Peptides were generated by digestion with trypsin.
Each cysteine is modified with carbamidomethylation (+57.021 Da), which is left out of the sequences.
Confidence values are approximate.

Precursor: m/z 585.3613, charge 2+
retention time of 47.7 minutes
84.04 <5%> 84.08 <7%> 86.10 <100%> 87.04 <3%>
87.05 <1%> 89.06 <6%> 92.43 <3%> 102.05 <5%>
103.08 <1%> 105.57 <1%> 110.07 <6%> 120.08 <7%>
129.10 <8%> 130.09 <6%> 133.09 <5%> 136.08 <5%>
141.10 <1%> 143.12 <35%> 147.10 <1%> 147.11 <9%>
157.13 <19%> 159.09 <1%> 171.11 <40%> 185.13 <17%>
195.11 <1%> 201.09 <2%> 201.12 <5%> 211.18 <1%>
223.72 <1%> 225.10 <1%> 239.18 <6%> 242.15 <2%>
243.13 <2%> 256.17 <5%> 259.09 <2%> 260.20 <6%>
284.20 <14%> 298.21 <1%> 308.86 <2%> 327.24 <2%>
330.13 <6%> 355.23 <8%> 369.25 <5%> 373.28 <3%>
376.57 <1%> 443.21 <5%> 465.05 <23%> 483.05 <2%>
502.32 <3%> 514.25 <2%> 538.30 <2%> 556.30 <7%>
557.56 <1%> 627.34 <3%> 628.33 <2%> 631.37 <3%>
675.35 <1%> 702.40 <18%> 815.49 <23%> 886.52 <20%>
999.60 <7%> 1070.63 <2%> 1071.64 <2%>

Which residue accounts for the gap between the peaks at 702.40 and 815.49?
Peak-to-peak difference 113.09; matches leucine or isoleucine (L/I), residue mass 113.08.

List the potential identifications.
VALALAEELLK
Assignment confidence: 99%

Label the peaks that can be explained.
imm(E-H2O) = 84.04, imm(K-NH3) = 84.08, imm(L/I) = 86.10, imm(E) = 102.05, y1-H2O = 129.10, y1-NH3 = 130.09, a2 = 143.12, y1 = 147.11, int. AL-CO = 157.13, b2 = 171.11, int. AL = 185.13, int. AE = 201.09, int. EL = 243.13, int. ALA = 256.17, int. EE = 259.09, y2 = 260.20, b3 = 284.20, int. LAL = 298.21, a4 = 327.24, int. AEE = 330.13, b4 = 355.23, int. ALAL = 369.25, y3 = 373.28, int. LAEE = 443.21, y4 = 502.32, y5 = 631.37, y6 = 702.40, y7 = 815.49, y8 = 886.52, y9 = 999.60

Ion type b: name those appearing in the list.
b2, b3 and b4.

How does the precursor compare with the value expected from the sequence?
theoretical_mz=585.3606; error=+1.1 ppm.

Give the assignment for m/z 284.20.
For m/z 284.20, the assignment is b3: the first 3 residues (VAL), charge 1+.